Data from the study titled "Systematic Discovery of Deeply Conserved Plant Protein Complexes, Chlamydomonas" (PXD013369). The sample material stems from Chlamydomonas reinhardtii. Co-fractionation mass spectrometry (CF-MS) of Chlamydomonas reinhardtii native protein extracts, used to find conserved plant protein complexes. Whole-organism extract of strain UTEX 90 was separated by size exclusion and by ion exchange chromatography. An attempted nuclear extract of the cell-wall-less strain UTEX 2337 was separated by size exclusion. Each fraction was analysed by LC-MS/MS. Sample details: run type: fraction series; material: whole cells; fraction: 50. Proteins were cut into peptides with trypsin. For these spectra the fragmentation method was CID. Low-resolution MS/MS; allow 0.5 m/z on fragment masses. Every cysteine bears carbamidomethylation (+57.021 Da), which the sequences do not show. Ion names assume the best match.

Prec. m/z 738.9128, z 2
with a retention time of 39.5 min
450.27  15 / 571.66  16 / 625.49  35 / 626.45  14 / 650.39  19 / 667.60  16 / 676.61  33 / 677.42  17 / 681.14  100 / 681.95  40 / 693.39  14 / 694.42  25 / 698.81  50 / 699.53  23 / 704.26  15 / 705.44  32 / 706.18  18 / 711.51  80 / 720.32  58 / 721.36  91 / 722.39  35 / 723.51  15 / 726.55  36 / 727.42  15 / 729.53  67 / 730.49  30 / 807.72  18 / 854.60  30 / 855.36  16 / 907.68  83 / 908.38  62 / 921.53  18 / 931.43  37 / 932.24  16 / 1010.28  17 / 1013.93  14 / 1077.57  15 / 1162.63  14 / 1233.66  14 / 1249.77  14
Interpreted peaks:
921.53,y9
1249.77,y12 +SQL
625.49,y12 2+
1233.66,b12
1162.63,y11 or b11
729.53,prec-H2O 2+
Peptide: NISQLDAVHALAPK
Chance of being right: 0.90
Not ruled out: none in contention
Modifications: none | Molecular formula: C65H109N19O20 | Monoisotopic mass: 1475.8096 Da | Precursor mass error: +1.0 ppm | Matched intensity: 13% | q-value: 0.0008 | Organism: Chlamydomonas reinhardtii | Neutral mass: 1475.811 Da